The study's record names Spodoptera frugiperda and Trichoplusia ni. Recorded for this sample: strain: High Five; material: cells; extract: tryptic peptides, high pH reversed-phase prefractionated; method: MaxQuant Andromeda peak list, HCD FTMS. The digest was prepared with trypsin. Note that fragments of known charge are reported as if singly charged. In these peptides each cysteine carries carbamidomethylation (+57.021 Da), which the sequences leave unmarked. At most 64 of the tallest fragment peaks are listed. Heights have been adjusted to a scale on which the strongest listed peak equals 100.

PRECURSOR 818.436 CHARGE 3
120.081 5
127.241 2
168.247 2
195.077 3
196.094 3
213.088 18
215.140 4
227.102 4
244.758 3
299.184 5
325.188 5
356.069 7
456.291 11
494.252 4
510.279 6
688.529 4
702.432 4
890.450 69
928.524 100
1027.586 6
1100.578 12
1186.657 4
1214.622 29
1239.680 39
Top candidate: RAAPGGPPADPLNPDVPEFVPLAR
Conf.: fairly high
Competing matches: none in contention
PTMs: none | Bond coverage: 10 of 23 | Source protein: La-related protein 1-like (LOC113508673, A0A7E5X2W4) | Position in protein: 719-742 | Species: Trichoplusia ni | Specificity: one end was not made by the enzyme
Fragment annotation:
immonium F	120.081
int DP	213.088
int PE	227.102
b3	299.184
int PLN	325.188
y4	456.291
b11^2	494.252
b6	510.279
y6	702.432
b10	890.450
y8	928.524
y9	1027.586
b12	1100.578
b13	1214.622
y11	1239.680